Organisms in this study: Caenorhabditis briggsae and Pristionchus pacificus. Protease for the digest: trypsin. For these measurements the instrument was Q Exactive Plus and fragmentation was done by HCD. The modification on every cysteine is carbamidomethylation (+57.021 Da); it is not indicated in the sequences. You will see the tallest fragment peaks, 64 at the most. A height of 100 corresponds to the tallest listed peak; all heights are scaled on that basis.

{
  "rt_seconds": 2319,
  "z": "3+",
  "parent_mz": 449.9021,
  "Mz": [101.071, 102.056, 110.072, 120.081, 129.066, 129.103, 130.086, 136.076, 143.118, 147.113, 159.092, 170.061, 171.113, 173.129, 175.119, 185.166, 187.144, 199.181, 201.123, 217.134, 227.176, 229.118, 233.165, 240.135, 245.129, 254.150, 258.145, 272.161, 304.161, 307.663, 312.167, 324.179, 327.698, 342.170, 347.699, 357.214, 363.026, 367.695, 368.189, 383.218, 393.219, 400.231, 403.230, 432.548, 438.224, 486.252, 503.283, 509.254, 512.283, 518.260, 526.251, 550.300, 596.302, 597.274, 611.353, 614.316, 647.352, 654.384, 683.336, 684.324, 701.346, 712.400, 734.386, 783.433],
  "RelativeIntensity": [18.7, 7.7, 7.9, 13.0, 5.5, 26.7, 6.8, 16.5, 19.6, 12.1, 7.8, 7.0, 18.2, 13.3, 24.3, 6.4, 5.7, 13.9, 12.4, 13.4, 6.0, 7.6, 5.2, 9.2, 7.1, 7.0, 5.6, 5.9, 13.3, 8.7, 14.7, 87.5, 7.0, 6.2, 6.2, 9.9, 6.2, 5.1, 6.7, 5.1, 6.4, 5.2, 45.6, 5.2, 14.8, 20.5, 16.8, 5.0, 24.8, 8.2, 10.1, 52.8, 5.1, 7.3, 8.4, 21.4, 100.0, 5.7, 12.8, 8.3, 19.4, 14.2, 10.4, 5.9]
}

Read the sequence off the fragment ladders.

For precursor m/z 449.9021 and charge 3+: neutral mass 1346.684 Da.

For the y series, read from the C-terminus and start from water plus a proton (19.018):
y1 175.119: +156.101 = R
y2 304.161: +129.042 = E
y3 403.230: +99.069 = V
y4 550.300: +147.070 = F
y5 647.352: +97.052 = P
y6 734.386: +87.034 = S
Last y -> MH+ (whole peptide): 613.31 = residues left unassigned

Series: b; read from: N-terminus; start: a proton (1.007):
b2 258.145: +257.138 = a gap consistent with E + K, or R + T
b3 357.214: +99.069 = V
b4 486.252: +129.038 = E
b5 614.316: +128.064 = Q
b6 701.346: +87.030 = S

Result: (257.138 Da)VEQSPFVER, incomplete where a mass is shown.

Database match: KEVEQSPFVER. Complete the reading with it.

257.138 Da is KE, whose residues add up to 257.138.
Peptide mass: 1346.683 Da (calculated).

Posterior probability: 0.99
Interpreted peaks:
mz,ion
175.119,y1 +R
304.161,y2 +E
403.230,y3 +V
550.300,y4 +F
647.352,y5 +P
324.179,y5++
734.386,y6 +S
367.695,y6++
258.145,b2 +KE
357.214,b3 +V
486.252,b4 +E
614.316,b5 +Q
307.663,b5++
701.346,b6 +S
240.135,b2-H2O
596.302,b5-H2O
683.336,b6-H2O
684.324,b6-NH3
342.170,b6-H2O++
201.123,EV-CO internal
217.134,PF-CO internal
229.118,EV internal
245.129,PF internal
101.071,imm Q
102.056,imm E
120.081,imm F